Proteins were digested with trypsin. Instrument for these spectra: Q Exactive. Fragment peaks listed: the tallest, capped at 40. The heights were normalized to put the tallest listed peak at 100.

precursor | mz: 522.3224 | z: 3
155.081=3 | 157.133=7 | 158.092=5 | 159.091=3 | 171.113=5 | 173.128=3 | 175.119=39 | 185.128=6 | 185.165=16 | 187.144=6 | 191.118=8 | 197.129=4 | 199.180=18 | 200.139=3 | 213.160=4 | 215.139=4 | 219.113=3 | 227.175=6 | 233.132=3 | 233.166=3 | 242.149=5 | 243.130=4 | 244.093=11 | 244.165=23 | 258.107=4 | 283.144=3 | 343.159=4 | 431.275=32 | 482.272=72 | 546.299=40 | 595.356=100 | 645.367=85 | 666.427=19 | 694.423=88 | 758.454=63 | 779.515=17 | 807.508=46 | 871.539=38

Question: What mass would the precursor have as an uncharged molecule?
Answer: 1563.945 Da [(m/z − 1.00728) × 3].

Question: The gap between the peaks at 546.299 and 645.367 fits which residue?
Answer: The separation is 99.068, consistent with valine (V) at residue mass 99.068.

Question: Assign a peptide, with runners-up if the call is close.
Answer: RLPDLVLIVDQKR - 99%

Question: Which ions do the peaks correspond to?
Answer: [(175.12, "y(1) +R"), (431.28, "y(3) +QK"), (546.30, "y(4) +D"), (645.37, "y(5) +V"), (758.45, "y(6) +I"), (871.54, "y(7) +L"), (482.27, "b(4)"), (595.36, "b(5) +L"), (694.42, "b(6) +V"), (807.51, "b(7) +L"), (158.09, "y(1)-17"), (666.43, "a(6)"), (779.52, "a(7)"), (185.17, "internal-LV-28"), (199.18, "internal-LI-28"), (213.16, "internal-LV"), (227.18, "internal-LI"), (244.09, "internal-DQ"), (343.16, "internal-VDQ")]